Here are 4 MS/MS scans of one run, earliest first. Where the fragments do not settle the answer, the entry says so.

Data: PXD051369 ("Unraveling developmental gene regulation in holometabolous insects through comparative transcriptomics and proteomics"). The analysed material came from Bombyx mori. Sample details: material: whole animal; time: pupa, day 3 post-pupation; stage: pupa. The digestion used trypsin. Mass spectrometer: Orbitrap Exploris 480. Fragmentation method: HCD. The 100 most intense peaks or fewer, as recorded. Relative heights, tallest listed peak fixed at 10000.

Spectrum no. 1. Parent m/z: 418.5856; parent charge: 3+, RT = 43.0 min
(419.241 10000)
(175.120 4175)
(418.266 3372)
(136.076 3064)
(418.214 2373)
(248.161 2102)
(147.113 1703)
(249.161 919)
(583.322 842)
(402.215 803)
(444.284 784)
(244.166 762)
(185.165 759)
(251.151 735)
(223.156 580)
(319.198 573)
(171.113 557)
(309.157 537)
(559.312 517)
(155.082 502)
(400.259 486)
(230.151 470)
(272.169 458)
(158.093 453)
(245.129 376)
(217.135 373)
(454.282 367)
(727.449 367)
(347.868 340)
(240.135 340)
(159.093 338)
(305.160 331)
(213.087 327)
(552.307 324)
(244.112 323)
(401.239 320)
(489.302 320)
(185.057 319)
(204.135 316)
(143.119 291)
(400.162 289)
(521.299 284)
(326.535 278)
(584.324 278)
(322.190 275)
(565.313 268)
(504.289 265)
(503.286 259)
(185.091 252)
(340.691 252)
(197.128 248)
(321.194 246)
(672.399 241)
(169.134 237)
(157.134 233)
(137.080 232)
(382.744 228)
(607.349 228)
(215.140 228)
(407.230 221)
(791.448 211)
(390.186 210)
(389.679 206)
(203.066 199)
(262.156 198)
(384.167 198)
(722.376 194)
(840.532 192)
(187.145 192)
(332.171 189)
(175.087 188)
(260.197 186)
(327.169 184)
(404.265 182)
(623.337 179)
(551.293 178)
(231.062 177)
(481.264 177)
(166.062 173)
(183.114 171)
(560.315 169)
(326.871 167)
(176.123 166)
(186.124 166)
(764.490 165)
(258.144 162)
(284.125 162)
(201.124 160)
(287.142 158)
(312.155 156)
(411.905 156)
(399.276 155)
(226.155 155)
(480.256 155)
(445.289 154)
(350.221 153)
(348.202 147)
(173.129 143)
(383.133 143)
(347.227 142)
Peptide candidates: unidentified

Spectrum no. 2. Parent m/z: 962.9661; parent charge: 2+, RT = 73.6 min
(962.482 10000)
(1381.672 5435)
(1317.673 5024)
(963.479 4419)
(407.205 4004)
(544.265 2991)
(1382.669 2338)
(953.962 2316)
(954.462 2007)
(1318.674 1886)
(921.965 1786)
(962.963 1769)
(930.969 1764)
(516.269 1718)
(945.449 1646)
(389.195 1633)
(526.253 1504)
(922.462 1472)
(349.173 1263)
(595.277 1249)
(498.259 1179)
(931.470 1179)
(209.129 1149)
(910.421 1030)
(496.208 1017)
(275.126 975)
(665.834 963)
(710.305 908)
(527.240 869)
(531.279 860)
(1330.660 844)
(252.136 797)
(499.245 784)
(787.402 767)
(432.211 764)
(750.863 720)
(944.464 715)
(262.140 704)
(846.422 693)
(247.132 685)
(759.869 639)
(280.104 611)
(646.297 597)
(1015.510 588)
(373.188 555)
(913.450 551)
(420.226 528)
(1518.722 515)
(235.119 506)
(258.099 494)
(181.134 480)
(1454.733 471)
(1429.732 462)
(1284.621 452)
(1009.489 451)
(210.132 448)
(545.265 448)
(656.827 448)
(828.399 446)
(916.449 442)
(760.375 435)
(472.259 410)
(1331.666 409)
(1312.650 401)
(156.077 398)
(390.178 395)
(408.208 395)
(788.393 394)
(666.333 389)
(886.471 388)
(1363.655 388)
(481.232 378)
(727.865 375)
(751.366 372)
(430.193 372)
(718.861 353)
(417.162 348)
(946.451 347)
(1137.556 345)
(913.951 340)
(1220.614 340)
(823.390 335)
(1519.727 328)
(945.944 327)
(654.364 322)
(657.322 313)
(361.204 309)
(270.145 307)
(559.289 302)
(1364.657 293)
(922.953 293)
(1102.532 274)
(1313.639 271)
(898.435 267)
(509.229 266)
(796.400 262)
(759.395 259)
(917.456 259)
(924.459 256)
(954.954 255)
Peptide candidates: no confident match

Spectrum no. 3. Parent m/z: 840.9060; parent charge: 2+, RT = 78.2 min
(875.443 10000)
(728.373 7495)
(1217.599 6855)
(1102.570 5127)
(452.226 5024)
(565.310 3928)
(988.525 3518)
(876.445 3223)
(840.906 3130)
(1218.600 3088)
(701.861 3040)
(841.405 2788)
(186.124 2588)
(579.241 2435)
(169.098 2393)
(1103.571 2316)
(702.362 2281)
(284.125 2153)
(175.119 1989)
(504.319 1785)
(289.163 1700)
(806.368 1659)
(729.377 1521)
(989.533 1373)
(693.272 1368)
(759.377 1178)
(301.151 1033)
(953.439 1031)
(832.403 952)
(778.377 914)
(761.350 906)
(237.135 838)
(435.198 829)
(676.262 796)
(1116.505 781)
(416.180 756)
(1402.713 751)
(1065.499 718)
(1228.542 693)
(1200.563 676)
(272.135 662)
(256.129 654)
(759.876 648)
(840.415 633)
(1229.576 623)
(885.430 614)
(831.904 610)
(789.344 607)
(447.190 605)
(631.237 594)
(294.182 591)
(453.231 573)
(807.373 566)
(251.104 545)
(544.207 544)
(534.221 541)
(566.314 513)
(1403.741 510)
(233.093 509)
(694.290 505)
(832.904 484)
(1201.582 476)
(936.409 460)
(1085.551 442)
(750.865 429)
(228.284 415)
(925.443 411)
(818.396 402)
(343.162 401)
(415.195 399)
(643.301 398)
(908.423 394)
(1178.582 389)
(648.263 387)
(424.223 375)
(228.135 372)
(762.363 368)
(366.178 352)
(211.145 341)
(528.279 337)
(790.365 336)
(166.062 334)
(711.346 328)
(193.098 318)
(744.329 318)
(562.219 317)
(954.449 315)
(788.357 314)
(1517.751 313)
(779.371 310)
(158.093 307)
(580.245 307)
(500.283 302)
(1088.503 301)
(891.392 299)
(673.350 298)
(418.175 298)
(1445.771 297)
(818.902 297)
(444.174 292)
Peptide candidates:
* YDK[Carbamidomethyl]DNLFYIYNR [0.75]
Ion assignments:
y1-NH3 158.093
y1 175.119
internal NL 228.135
a2 251.104
y2-NH3 272.135
y2 289.163
internal DK[Carbamidomethyl] 301.151
internal DNL 343.162
internal K[Carbamidomethyl]DN 415.195
internal DK[Carbamidomethyl]D 416.180
internal LFY 424.223
y3-NH3 435.198
b3-NH3 447.190
y3 452.226
y3+i 453.231
internal K[Carbamidomethyl]DNL 528.279
b4-NH3 562.219
y4 565.310
y4+i 566.314
b4 579.241
b4+i 580.245
b5-NH3 676.262
y10²⁺ 701.861
y10²⁺+i 702.362
y5-NH3 711.346
y5 728.373
y5+i 729.377
y11-NH3²⁺ 750.865
y11²⁺ 759.377
y11²⁺+i 759.876
a6 778.377
b6-H2O 788.357
b6-NH3 789.344
b6 806.368
b6+i 807.373
precursor-H2O²⁺ 831.904
precursor-H2O²⁺+i 832.403
precursor-H2O²⁺+2i 832.904
precursor²⁺ 840.906
precursor²⁺+i 841.405
y6 875.443
y6+i 876.445
a7 925.443
b7-NH3 936.409
b7 953.439
b7+i 954.449
y7 988.525
y7+i 989.533
y8-NH3 1085.551
a8 1088.503
y8 1102.570
y8+i 1103.571
b8 1116.505
y9-NH3 1200.563
y9 1217.599
y9+i 1218.600
b9 1229.576
y10 1402.713
y11 1517.751

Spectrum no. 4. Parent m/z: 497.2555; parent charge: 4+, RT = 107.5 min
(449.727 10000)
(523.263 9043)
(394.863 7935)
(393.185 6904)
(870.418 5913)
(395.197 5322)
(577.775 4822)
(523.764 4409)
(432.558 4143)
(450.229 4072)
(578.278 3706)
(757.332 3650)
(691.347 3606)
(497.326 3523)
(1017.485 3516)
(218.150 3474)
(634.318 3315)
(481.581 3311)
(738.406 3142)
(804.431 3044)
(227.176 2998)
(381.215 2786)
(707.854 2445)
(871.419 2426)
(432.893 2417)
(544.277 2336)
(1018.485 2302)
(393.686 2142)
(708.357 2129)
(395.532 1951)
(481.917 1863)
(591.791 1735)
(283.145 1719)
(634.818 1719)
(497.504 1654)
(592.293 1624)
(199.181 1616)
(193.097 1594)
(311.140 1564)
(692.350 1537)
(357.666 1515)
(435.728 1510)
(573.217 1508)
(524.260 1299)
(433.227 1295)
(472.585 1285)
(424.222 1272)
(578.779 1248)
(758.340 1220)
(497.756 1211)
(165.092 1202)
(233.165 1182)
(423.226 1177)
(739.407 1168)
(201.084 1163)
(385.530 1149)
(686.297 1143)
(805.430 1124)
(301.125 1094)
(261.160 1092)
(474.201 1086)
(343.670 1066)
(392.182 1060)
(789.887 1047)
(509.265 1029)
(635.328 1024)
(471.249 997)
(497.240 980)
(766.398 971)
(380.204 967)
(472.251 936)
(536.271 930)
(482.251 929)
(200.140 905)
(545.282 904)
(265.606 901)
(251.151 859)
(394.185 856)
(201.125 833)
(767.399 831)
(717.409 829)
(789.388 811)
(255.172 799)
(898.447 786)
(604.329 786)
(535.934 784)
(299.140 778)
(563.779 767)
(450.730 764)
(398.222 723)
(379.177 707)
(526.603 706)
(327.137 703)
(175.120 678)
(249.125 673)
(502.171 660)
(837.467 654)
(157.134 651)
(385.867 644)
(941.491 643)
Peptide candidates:
* M[Oxidation]RD[Dehydrated]EAIALFHLFYYAK [0.70]
* M[Oxidation]RDE[Dehydrated]AIALFHLFYYAK [0.20]
Ion assignments (top candidate):
y2-H2O 200.140
b3²⁺ 201.084
y2-NH3 201.125
y2 218.150
internal LF-CO 233.165
internal HL 251.151
internal LF 261.160
b4²⁺ 265.606
internal FY-CO 283.145
internal YY-CO 299.140
b5²⁺ 301.125
internal FY 311.140
internal YY 327.137
b6²⁺ 357.666
y3 381.215
b7²⁺ 393.185
b7²⁺+i 393.686
b7²⁺+2i 394.185
b10³⁺ 394.863
b10³⁺+i 395.197
b10³⁺+2i 395.532
internal LFH 398.222
internal LFY 424.222
b11³⁺ 432.558
b11³⁺+i 432.893
b11³⁺+2i 433.227
b8²⁺ 449.727
b8²⁺+i 450.229
b8²⁺+2i 450.730
y7²⁺ 471.249
internal FYY 474.201
b12³⁺ 481.581
b12³⁺+i 481.917
b12³⁺+2i 482.251
b9²⁺ 523.263
b9²⁺+i 523.764
b9²⁺+2i 524.260
b13³⁺ 535.934
y8-NH3²⁺ 536.271
y4 544.277
y4+i 545.282
b10²⁺ 591.791
b10²⁺+i 592.293
y5 691.347
y5+i 692.350
y6 804.431
y6+i 805.430
b8 898.447
y7 941.491